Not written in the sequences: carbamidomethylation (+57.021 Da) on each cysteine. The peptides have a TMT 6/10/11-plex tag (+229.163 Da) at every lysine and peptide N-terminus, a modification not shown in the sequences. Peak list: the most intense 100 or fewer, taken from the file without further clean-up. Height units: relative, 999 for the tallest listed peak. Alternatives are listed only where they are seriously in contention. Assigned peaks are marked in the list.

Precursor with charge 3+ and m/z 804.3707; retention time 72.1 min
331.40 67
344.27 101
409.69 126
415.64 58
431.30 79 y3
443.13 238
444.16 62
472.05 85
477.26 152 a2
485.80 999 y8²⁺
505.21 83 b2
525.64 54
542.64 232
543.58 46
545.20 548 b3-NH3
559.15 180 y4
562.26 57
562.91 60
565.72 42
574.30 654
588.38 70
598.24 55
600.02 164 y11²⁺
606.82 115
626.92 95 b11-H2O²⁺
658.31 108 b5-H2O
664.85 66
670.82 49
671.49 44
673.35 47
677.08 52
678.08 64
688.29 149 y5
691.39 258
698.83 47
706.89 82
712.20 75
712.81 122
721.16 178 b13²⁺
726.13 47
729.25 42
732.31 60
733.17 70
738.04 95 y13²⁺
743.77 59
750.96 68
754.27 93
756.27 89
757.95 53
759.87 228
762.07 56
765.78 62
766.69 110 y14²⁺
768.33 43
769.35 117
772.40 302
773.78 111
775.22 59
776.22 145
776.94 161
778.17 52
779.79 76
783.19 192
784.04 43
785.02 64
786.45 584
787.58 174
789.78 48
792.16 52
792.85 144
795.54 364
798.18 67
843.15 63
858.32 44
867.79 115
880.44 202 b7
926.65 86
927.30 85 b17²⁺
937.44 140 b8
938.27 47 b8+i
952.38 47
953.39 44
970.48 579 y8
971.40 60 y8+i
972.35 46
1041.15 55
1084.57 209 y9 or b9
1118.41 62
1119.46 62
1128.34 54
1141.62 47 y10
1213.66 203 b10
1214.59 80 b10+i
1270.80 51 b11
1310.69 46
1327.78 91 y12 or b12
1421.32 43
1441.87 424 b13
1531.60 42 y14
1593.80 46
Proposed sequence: M(+15.99)QGGGGFGFEGGNPGQEQQQR, 99%
Elemental formula: C97[13C]4H152N31[15N]O35S
Theoretical neutral mass: 2410.0923 Da
Precursor error: -0.8 ppm
Matched intensity: 41%
Cleavages seen: 9 of 20
Species: Paratrimastix pyriformis

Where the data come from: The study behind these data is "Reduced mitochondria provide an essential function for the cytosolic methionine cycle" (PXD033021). Sample: Paratrimastix pyriformis. Proteolysis: trypsin. Measured on Orbitrap Fusion (CID). MS2 resolution: low (0.5 m/z tolerance).